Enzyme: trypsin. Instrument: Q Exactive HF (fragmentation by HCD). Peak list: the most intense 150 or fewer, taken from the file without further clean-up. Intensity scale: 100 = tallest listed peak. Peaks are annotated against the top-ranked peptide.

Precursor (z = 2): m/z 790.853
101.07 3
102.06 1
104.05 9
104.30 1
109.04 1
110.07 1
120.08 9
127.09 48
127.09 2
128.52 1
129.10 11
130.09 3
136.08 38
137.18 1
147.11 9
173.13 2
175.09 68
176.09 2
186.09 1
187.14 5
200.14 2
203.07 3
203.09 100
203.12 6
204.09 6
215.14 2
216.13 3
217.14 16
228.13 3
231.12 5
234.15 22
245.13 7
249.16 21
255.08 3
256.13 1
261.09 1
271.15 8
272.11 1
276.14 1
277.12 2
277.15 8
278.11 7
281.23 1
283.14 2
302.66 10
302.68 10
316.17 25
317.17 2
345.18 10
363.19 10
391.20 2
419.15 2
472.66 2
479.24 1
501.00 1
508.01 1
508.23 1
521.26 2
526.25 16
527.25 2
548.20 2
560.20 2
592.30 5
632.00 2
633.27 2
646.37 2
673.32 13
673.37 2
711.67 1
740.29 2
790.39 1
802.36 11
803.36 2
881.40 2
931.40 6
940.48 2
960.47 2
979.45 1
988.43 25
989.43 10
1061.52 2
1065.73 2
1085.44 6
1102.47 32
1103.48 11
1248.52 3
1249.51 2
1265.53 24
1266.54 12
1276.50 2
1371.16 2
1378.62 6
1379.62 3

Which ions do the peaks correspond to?
147.11 y1; 234.15 y2; 363.19 y3; 526.25 y4; 673.32 y5; 802.36 y6; 931.40 y7; 988.43 y8; 1102.47 y9; 1265.53 y10; 633.27 y10++; 1378.62 y11; 203.09 b2; 316.17 b3; 479.24 b4; 129.10 y1-H2O; 130.09 y1-NH3; 216.13 y2-H2O; 345.18 y3-H2O; 1085.44 y9-NH3; 1248.52 y10-NH3; 175.09 a2; 217.14 internal MI-CO; 245.13 internal MI; 249.16 internal IY-CO; 277.12 internal EF; 277.15 internal IY; 278.11 internal YN; 391.20 internal IYN; 102.06 E immonium; 104.05 M immonium; 120.08 F immonium; 136.08 Y immonium; 176.09 a2 isotope; 204.09 b2 isotope; 317.17 b3 isotope; 527.25 y4 isotope; 803.36 y6 isotope; 989.43 y8 isotope; 1103.48 y9 isotope; 1249.51 y10-NH3 isotope; 1266.54 y10 isotope; 1379.62 y11 isotope

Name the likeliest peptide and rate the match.
AMIYNGEEFYESK (confidence 0.99)

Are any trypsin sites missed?
Count: 0.

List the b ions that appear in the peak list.
b2, b3 and b4.

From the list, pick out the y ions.
y1, y2, y3, y4, y5, y6, y7, y8, y9, y10 and y11.